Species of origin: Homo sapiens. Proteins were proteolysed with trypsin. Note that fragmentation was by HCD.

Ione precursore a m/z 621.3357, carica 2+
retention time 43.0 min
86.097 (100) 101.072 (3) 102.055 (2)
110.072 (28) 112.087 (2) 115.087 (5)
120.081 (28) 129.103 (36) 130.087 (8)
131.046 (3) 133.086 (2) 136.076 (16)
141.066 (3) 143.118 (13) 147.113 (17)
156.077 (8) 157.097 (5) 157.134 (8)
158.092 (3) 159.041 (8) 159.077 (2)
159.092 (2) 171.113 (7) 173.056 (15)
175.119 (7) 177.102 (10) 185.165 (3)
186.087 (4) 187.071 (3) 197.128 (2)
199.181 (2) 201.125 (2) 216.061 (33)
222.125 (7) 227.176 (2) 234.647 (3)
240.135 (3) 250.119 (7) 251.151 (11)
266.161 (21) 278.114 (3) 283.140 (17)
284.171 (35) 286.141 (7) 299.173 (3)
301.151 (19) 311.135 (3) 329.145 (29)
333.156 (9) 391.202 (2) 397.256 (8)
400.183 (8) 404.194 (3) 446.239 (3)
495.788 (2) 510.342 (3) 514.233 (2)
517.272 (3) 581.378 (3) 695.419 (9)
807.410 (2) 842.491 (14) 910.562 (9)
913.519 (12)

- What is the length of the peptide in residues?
  11 residues in total.

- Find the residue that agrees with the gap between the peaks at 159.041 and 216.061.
  The gap equals 57.020 and corresponds to glycine (G), which has a residue mass of 57.021.

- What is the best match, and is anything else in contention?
  (carb)-DGLAFNALIHK
Estimated probability: 99%

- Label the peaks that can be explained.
  147.113: y1, 284.171: y2, 397.256: y3, 510.342: y4, 581.378: y5, 695.419: y6, 842.491: y7, 913.519: y8, 159.041: b1, 216.061: b2, 329.145: b3, 400.183: b4, 129.103: y1-H2O, 130.087: y1-NH3, 266.161: y2-H2O, 311.135: b3-H2O, 131.046: a1, 301.151: a3, 143.118: internal-GL-CO, 158.092: internal-NA-CO, 171.113: internal-GL, 186.087: internal-NA, 199.181: internal-LI-CO, 227.176: internal-LI, 251.151: internal-IH, 299.173: internal-NAL, 333.156: internal-AFN, 404.194: internal-AFNA, 446.239: internal-LAFN, 86.097: imm. L/I, 110.072: imm. H, 120.081: imm. F

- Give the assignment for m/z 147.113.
  That's y1 at m/z 147.113, in other words the last residue (K), charge 1+.

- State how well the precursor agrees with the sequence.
  The theoretical value, m/z 621.3355, yields a relative error of +0.3 ppm.